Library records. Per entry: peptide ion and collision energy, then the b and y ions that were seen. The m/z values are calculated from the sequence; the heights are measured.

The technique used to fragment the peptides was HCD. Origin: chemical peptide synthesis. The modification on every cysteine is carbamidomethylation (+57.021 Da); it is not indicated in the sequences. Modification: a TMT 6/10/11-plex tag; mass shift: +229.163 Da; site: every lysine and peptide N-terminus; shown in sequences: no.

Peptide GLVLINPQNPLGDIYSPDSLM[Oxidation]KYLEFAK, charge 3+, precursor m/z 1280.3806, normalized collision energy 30
287.19 2 b_1+
376.28 15 y_1+
400.28 12 b_2+
447.31 9 y_2+
499.34 33 b_3+
594.38 14 y_3+
612.43 45 b_4+
678.92 4 y_7++
723.42 8 y_4+
725.51 74 b_5+
752.44 3 y_8++
836.51 5 y_5+
839.56 100 b_6+
852.49 44 y_10++
936.61 3 b_7+
958.53 26 y_12++
999.57 8 y_6+
1002.05 23 y_13++
1064.67 17 b_8+
1083.58 17 y_14++
1140.12 27 y_15++
1178.71 40 b_9+
1197.64 8 y_16++
1226.15 13 y_17++
1331.22 44 y_19++
1388.24 13 y_20++
1420.79 5 b_22++
1445.87 2 b_12+
1500.79 40 y_22++
1557.81 26 y_23++
1560.89 11 b_13+
1614.36 9 y_24++
1623.38 4 b_25++
1670.90 5 y_25++
1673.98 4 b_14+
1703.98 2 y_10+
1837.04 4 b_15+
1916.06 4 y_12+

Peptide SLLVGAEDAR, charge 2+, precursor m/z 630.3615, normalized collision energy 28
175.12 6 y_1+
246.16 100 y_2+
317.20 5 b_1+
361.18 5 y_3+
430.29 7 b_2+
543.37 10 b_3+
618.28 7 y_6+
642.44 13 b_4+
699.46 4 b_5+
717.35 4 y_7+
770.50 3 b_6+
830.44 4 y_8+
899.54 5 b_7+
943.52 3 y_9+
1014.57 55 b_8+
1085.60 2 b_9+

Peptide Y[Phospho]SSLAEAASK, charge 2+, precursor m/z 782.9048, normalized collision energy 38
376.28 69 y_1+
463.31 100 y_2+
473.20 54 b_1+
534.34 54 y_3+
560.23 22 b_2+
605.38 63 y_4+
647.26 25 b_3+
734.42 52 y_5+
760.35 34 b_4+
805.46 41 y_6+
831.39 34 b_5+
918.55 11 y_7+
960.43 43 b_6+
1005.58 12 y_8+
1031.46 26 b_7+
1092.61 18 y_9+
1102.50 25 b_8+
1189.53 4 b_9+

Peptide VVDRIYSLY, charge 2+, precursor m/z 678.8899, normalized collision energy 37
182.08 23 y_1+
295.17 17 y_2+
329.24 42 b_1+
350.22 55 b_4++
406.76 8 b_5++
428.31 23 b_2+
488.29 19 b_6++
531.81 53 b_7++
543.33 68 b_3+
588.35 42 b_8++
699.44 8 b_4+
814.45 100 y_6+
929.47 19 y_7+
975.58 8 b_6+
1028.54 79 y_8+
1062.61 17 b_7+
1175.70 6 b_8+

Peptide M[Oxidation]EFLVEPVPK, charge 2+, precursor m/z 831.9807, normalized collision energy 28
376.28 6 y_1+
377.21 8 b_1+
473.33 100 y_2+
506.25 8 b_2+
572.40 2 y_3+
653.32 7 b_3+
669.45 49 y_4+
766.40 14 b_4+
798.49 21 y_5+
865.47 18 b_5+
897.56 14 y_6+
994.51 21 b_6+
1010.64 5 y_7+
1157.71 3 y_8+
1190.63 14 b_8+

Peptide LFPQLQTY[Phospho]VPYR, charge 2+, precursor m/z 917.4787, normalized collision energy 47
175.12 49 y_1+
338.18 4 y_2+
343.25 100 b_1+
435.24 45 y_3+
490.32 54 b_2+
534.30 9 y_4+
587.38 3 b_3+
715.43 25 b_4+
777.33 4 y_5+
828.52 8 b_5+
878.38 5 y_6+
956.58 3 b_6+
1057.62 2 b_7+
1119.52 2 y_8+
1344.63 2 y_10+

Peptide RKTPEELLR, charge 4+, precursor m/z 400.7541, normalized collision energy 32
175.12 100 y_1+
193.64 10 b_1++
248.51 10 b_2+++
282.20 14 b_3+++
288.20 58 y_2+
357.56 33 b_5+++
378.72 17 y_6++
400.58 73 b_6+++
438.27 60 b_7+++
475.97 25 b_8+++
530.33 95 y_4+
535.84 8 b_5++
600.36 66 b_6++
656.90 31 b_7++
659.37 30 y_5+
756.43 54 y_6+
857.47 7 y_7+

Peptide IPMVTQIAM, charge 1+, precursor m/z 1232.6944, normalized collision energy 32
221.10 1 y_2+
334.18 1 y_3+
343.25 100 b_1+
440.31 6 b_2+
462.24 1 y_4+
563.29 2 y_5+
571.35 42 b_3+
670.42 39 b_4+
771.46 29 b_5+
890.45 20 y_8+
899.52 77 b_6+
1012.61 49 b_7+
1083.64 24 b_8+

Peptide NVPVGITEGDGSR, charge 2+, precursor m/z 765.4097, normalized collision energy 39
175.12 11 y_1+
262.15 2 y_2+
319.17 100 y_3+
344.21 79 b_1+
434.20 7 y_4+
443.28 48 b_2+
491.22 15 y_5+
540.33 4 b_3+
620.26 1 y_6+
639.40 8 b_4+
696.42 11 b_5+
721.31 4 y_7+
809.51 7 b_6+
834.40 2 y_8+
891.42 6 y_9+
910.56 2 b_7+
990.49 2 y_10+
1039.60 3 b_8+
1087.54 34 y_11+
1186.61 4 y_12+
1211.65 7 b_10+

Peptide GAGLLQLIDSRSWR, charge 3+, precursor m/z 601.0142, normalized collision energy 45
175.12 41 y_1+
287.19 9 b_1+
302.67 2 y_4++
346.19 80 y_5++
358.23 12 b_2+
361.20 9 y_2+
403.70 2 y_6++
415.25 64 b_3+
448.23 21 y_3+
460.24 1 y_7++
516.78 1 y_8++
528.33 100 b_4+
580.81 1 y_9++
637.35 1 y_10++
641.42 33 b_5+
677.41 1 b_11++
691.36 7 y_5+
769.48 20 b_6+
806.39 2 y_6+
813.96 1 b_13++
882.56 3 b_7+
1110.67 2 b_9+

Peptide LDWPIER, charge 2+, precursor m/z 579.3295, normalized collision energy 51
175.12 52 y_1+
304.16 9 y_2+
343.25 14 b_1+
417.25 2 y_3+
458.28 100 b_2+
514.30 12 y_4+
644.36 15 b_3+
700.38 17 y_5+
741.41 1 b_4+

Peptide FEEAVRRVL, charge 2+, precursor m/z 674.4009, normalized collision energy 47
132.10 6 y_1+
231.17 31 y_2+
377.24 47 b_1+
387.27 53 y_3+
481.27 16 b_6++
506.28 56 b_2+
543.37 12 y_4+
559.32 9 b_7++
635.32 97 b_3+
706.36 100 b_4+
713.48 16 y_6+
805.43 34 b_5+
842.52 9 y_7+
961.53 16 b_6+